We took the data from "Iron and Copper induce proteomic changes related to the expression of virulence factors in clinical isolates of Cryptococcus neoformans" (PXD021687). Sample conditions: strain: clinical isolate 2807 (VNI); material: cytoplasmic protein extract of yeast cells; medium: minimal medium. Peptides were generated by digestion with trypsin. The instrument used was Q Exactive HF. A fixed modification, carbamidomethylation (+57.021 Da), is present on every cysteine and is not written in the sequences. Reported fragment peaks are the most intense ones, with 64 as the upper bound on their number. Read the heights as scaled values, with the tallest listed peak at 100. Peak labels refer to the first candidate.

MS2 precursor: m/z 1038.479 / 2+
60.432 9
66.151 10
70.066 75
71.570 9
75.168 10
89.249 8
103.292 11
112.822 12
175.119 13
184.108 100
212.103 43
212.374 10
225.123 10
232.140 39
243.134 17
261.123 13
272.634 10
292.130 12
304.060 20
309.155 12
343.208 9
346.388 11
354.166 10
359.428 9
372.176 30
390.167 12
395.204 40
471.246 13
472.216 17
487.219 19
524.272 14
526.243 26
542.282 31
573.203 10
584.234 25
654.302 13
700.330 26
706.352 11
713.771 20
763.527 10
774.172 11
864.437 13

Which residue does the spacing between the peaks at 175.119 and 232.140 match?
The distance between the peaks is 57.021, which fits the residue mass of glycine (G), 57.021.

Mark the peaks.
175.119,y1 +R
232.140,y2 +G
395.204,y3 +Y
526.243,y4 +M
654.302,y5 +Q
864.437,y7 +PL
212.103,b2 +NP
309.155,b3 +P
472.216,b4 +Y
700.330,b6 +EV
292.130,b3-NH3
584.234,b5-NH3
184.108,a2
261.123,PY internal
390.167,PYE internal
487.219,PPYE internal
70.066,P immonium

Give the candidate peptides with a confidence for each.
NPPYEVNDAPDPLQMYGR, 0.99